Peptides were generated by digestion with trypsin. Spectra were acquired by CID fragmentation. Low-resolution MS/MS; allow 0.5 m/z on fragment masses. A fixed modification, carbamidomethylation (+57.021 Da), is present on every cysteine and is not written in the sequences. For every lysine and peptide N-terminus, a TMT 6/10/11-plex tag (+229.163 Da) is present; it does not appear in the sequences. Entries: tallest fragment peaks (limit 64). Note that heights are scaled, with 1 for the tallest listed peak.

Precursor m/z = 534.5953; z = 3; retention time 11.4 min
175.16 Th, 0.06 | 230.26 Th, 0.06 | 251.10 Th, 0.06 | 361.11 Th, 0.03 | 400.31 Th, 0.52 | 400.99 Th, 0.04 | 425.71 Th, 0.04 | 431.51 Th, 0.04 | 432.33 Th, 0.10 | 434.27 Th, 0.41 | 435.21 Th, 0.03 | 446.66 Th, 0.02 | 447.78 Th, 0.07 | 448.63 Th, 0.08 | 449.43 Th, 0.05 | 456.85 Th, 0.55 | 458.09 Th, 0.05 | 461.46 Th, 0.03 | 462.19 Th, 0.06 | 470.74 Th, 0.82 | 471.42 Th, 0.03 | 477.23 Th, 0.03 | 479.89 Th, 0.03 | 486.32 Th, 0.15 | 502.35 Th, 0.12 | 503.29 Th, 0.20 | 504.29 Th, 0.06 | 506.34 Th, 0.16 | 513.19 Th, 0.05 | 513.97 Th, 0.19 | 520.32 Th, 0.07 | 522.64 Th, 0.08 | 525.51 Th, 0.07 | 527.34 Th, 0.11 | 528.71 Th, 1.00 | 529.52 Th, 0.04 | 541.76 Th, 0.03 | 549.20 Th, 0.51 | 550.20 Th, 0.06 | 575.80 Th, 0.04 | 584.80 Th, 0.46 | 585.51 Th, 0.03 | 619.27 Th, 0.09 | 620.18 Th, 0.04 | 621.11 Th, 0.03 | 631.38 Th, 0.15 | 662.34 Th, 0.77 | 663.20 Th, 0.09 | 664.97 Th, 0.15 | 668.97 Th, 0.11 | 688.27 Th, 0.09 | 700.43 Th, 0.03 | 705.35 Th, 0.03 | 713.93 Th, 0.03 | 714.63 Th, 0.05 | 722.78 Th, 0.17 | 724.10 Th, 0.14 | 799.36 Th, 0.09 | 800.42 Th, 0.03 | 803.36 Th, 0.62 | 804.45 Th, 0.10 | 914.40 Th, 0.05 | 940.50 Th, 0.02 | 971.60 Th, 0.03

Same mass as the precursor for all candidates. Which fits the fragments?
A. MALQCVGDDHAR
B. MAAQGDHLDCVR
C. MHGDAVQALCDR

MAAQGDHLDCVR (B).

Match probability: 0.99
Peak assignments: {"y1 +R": 175.16, "y3 +CV": 434.27, "y4 +D": 549.20, "y5 +L": 662.34, "y6 +H": 799.36, "y6 2+": 400.31, "y7 +D": 914.40, "y8 2+ +G": 486.32, "b2 +MA": 432.33, "b3 +A": 503.29, "b4 +Q": 631.38, "b5 +G": 688.27, "b6 +D": 803.36, "b7 +H": 940.50, "b7 2+": 470.74, "b8 2+ +L": 527.34, "b9 2+ +D": 584.80, "b10 2+ +C": 664.97, "precursor-H2O 3+": 528.71, "y3 iso1": 435.21, "b3 iso1": 504.29, "y5 iso1": 663.20, "y6 iso1": 800.42, "b6 iso1": 804.45}